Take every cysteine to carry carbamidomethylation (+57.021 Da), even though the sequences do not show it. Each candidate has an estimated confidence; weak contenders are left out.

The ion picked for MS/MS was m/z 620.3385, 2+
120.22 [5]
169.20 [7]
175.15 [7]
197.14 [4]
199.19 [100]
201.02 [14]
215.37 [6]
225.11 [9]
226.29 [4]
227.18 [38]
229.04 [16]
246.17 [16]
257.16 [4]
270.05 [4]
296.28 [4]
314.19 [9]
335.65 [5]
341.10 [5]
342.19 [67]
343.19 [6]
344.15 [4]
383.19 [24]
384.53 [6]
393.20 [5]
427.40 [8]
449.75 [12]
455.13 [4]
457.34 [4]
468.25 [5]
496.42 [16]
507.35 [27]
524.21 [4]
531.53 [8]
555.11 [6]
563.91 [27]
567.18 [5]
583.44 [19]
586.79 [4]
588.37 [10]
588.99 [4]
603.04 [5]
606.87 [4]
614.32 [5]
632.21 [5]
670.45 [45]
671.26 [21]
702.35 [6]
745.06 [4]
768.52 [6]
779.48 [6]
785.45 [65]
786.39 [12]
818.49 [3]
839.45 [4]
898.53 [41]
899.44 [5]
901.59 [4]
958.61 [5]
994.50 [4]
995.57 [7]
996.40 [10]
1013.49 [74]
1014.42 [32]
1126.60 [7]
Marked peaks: 175.15 = y1, 246.17 = y2, 383.19 = y3, 496.42 = y4, 583.44 = y5, 670.45 = y6, 785.45 = y7, 393.20 = y7 2+, 898.53 = y8, 449.75 = y8 2+, 1013.49 = y9, 507.35 = y9 2+, 1126.60 = y10, 563.91 = y10 2+, 227.18 = b2, 342.19 = b3, 994.50 = b9, 995.57 = y9-H2O, 839.45 = b8-H2O, 199.19 = a2, 314.19 = a3, 427.40 = a4, 671.26 = y6 M+1, 786.39 = y7 M+1, 899.44 = y8 M+1, 1014.42 = y9 M+1
Sequence: LLDLDSSLHAR
How sure: confident, 99%
Also possible: n/a
Formula: C53H90N16O18
Matched intensity: 76%
Residues whose order the peaks leave open: none

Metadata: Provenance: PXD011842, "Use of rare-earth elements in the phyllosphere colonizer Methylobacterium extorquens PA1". The sample derives from Methylorubrum extorquens PA1. The proteins had been digested by trypsin. Instrument and fragmentation method: Orbitrap Fusion, HCD. Expect fragment mass errors of up to 0.5 m/z.